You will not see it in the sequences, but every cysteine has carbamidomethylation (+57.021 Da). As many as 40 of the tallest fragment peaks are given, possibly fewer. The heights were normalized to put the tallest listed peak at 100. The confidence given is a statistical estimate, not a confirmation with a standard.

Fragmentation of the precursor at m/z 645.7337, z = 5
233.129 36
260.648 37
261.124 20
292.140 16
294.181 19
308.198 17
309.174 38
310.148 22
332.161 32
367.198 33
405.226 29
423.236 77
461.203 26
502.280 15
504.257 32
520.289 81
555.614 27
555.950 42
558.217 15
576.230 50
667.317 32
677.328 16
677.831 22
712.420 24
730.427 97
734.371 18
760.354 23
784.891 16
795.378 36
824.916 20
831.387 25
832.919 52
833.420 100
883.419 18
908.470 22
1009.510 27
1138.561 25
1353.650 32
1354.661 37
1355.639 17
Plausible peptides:
1) AHTLPPLPYAEDALAPTISQETIQYHYGK, probability 0.99
Modifications: none; Chemical formula: C148H222N36O45; Calculated mass: 3223.6190 Da; Backbone bonds with an ion: 14 of 28; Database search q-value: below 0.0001; Stretches of unproven order: A1-T3, P8-A15, P16-I18, S19-Q20, Y27-K29
Peak assignments:
367.198 y3 +YGK
504.257 y4 +H
667.317 y5 +Y
795.378 y6 +Q
908.470 y7 +I
1009.510 y8 +T
1138.561 y9 +E
1353.650 y11 +SQ
677.328 y11²⁺
832.919 y14²⁺ +PTI
555.614 y14³⁺
310.148 b3 +AHT
423.236 b4 +L
520.289 b5 +P
260.648 b5²⁺
309.174 b6²⁺ +P
730.427 b7 +L
292.140 b3-H2O
405.226 b4-H2O
502.280 b5-H2O
712.420 b7-H2O
233.129 int PY-CO
261.124 int PY
308.198 int LPP
332.161 int PYA
461.203 int PYAE
576.230 int PYAED
555.950 y14³⁺+i
677.831 y11²⁺+i
833.420 y14²⁺+i
1354.661 y11+i

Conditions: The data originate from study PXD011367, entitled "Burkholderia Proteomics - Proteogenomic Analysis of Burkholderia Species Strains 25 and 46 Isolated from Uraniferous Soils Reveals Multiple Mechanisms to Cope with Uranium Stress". Species sampled: Burkholderia sp. H5.7(2011). Sample details: strain: SRS-46; genome: SAMN08567954; material: cells; treatment: uranyl nitrate; dose: 1000 µM uranium; time: 1 day; medium: 4 M medium with 0.04% yeast extract. Proteins were proteolysed with trypsin. Run on Q Exactive.